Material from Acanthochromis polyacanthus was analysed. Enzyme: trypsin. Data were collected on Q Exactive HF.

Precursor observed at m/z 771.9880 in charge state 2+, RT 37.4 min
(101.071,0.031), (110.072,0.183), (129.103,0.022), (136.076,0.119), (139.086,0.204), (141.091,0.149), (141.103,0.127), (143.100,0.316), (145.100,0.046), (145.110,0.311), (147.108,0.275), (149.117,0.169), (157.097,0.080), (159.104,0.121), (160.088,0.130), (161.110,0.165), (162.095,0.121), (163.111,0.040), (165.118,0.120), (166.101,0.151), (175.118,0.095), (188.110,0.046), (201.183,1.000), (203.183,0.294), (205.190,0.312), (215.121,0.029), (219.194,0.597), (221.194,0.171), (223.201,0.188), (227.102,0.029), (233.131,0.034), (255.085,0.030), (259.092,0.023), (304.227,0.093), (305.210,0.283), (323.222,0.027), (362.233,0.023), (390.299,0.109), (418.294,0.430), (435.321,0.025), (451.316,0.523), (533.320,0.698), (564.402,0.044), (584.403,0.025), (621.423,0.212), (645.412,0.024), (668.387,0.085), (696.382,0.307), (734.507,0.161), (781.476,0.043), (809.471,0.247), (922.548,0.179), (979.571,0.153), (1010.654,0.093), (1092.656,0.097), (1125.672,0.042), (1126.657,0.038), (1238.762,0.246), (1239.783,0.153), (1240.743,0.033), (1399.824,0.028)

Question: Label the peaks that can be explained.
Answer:
451.316,y1 +K[+304.2054]
564.402,y2 +L
621.423,y3 +G
734.507,y4 +L
1010.654,y6 +YI
1125.672,y7 +D
418.294,b1 +[+304.2054]-L
533.320,b2 +D
696.382,b3 +Y
809.471,b4 +I
922.548,b5 +L
979.571,b6 +G
1092.656,b7 +L
390.299,a1
668.387,a3
781.476,a4
136.076,imm. Y
305.210,intact tag

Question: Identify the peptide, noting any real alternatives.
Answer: [+304.2054]-LDYILGLK[+304.2054] 99%

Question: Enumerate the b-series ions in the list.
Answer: b1, b2, b3, b4, b5, b6 and b7.

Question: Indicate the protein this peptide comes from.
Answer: Small ribosomal subunit protein uS4 (A0A3Q1F6U7), residues 94 to 101.

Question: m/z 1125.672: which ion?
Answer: m/z 1125.672 is y7: the last 7 residues (DYILGLK), charge 1+.